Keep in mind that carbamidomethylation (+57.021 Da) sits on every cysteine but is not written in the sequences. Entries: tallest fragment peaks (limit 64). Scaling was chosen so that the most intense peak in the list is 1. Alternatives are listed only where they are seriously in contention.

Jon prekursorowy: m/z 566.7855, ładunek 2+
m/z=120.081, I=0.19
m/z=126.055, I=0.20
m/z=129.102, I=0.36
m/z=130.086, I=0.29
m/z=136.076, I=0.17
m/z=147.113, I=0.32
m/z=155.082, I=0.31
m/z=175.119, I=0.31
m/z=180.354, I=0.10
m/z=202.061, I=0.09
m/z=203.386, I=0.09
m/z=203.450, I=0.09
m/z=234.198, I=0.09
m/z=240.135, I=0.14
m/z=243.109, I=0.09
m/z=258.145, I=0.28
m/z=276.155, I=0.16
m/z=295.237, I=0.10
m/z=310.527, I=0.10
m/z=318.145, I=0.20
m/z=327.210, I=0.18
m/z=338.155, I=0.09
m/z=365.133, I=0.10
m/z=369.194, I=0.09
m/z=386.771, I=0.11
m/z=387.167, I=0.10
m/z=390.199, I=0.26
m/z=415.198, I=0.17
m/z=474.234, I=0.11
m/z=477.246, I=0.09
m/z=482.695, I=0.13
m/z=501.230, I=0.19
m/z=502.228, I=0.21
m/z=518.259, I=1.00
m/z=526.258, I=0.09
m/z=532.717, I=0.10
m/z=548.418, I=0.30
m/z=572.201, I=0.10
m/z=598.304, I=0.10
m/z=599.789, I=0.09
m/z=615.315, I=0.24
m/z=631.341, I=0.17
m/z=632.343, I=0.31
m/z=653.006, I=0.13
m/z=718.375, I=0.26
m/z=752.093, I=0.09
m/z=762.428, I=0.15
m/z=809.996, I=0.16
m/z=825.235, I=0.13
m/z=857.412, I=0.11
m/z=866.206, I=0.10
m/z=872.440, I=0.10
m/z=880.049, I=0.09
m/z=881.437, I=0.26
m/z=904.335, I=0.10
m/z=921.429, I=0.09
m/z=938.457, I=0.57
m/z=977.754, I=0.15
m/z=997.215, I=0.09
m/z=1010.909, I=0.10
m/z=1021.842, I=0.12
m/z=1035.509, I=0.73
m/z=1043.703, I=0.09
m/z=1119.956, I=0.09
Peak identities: 147.113 y(1) +K | 276.155 y(2) +E | 390.199 y(3) +N | 518.259 y(4) +Q | 631.341 y(5) +L | 718.375 y(6) +S | 881.437 y(7) +Y | 938.457 y(8) +G | 1035.509 y(9) +P | 415.198 b(4) | 502.228 b(5) +S | 615.315 b(6) +L | 857.412 b(8) +QN | 129.102 y(1)-H2O | 130.086 y(1)-NH3 | 258.145 y(2)-H2O | 501.230 y(4)-NH3 | 921.429 y(8)-NH3 | 474.234 a(5) | 155.082 internal-PG | 243.109 internal-QN | 318.145 internal-PGY | 136.076 imm Y
Hits:
* PPGYSLQNEK, probability 99%
Modified residues: none | Formula: C50H77N13O17 | Monoisotopic mass: 1131.5560 Da | Precursor error: +0.4 ppm | Explained intensity: 56% | Bonds covered: 9 of 9 | Source protein: Fibrillin-1 (FBN1, P35555) | Protein positions: 2001-2010 | Organism: Homo sapiens | Precursor neutral mass: 1131.556 Da

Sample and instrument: Taxonomy: Homo sapiens. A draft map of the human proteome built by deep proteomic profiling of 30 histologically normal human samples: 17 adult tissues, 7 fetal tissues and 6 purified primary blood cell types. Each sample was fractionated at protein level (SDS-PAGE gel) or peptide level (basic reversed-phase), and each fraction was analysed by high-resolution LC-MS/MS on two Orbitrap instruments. The sample: clinical group: histologically normal; time: adult; material: ovary; extract: SDS-PAGE gel protein fractionation; method: gel fractionation, LTQ Orbitrap Elite; fraction: 01. Fragment ions were generated by HCD.